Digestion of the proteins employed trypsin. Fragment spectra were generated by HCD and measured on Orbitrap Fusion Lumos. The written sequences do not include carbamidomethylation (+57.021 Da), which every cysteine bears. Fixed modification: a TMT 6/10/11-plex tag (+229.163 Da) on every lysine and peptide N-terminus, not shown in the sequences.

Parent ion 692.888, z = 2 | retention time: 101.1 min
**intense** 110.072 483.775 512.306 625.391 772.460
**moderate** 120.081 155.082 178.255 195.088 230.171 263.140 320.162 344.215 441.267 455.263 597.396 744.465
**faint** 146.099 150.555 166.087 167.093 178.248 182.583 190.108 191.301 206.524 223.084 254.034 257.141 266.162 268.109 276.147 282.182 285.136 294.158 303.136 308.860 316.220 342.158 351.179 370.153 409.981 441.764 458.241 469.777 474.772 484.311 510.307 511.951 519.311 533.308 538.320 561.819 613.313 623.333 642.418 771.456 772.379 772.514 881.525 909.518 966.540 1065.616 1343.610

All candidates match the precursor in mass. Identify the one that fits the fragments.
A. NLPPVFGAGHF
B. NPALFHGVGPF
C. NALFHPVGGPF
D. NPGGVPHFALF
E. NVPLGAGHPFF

Choose B, NPALFHGVGPF. Matched b and y ions by option: 2 for A, 16 for B, 9 for C, 3 for D and 2 for E.

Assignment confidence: very high
Fragment assignments:
- y1, 166.087
- y2, 263.140
- y3, 320.162
- y6, 613.313
- b1, 344.215
- b2, 441.267
- b3, 512.306
- b4, 625.391
- b5, 772.460
- b6, 909.518
- b6++, 455.263
- b7, 966.540
- b7++, 483.775
- b8, 1065.616
- b8++, 533.308
- b9++, 561.819
- b7-H2O++, 474.772
- a1, 316.220
- a3, 484.311
- a4, 597.396
- a5, 744.465
- a6, 881.525
- int GP, 155.082
- int HG-CO, 167.093
- int HG, 195.088
- int FH-CO, 257.141
- int PAL, 282.182
- int FH, 285.136
- int HGV, 294.158
- int FHG, 342.158
- int HGVG, 351.179
- int PALFHG, 623.333
- H immonium, 110.072
- F immonium, 120.081
- tag ion, 230.171